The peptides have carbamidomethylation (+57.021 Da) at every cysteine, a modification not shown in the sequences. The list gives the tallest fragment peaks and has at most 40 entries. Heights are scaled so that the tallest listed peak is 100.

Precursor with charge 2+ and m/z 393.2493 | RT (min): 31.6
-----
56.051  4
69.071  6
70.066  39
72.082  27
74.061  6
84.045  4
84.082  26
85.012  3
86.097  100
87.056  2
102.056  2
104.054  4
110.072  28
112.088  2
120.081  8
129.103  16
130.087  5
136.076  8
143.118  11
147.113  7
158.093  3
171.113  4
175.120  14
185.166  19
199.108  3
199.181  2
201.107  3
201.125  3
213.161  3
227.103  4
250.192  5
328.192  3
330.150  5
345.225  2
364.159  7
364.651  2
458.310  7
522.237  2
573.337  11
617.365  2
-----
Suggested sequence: IVDIVAR (confidence 0.95)
Calculated mass: 784.4807 Da
Matched intensity: 49%
Precursor neutral mass: 784.484 Da
Residues whose order the peaks leave open: I1-V2, V5-A6
Fragment matches:
72.082	imm. V
86.097	imm. L/I
112.088	imm. R-NH3
143.118	int(VA-CO)
158.093	y1-NH3
171.113	int(VA)
175.120	y1
185.166	a2
213.161	b2
345.225	y3
458.310	y4
573.337	y5

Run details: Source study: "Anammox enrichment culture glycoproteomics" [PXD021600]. Species in the dataset: Candidatus Kuenenia stuttgartensis and Candidatus Brocadia sapporoensis. The study characterises the surface-layer protein glycosylation of anammox bacteria, mainly Ca. Kuenenia stuttgartiensis, using a new untargeted glycoproteomics approach that bins glycan masses from high-resolution shotgun proteomics data. Enrichment culture biomass and a gel-isolated putative surface-layer protein of Ca. Brocadia sapporoensis were analysed. Sample details: material: enrichment culture biomass. Digestion was done with trypsin. Mass spectrometer: Q Exactive. Fragmentation method: HCD.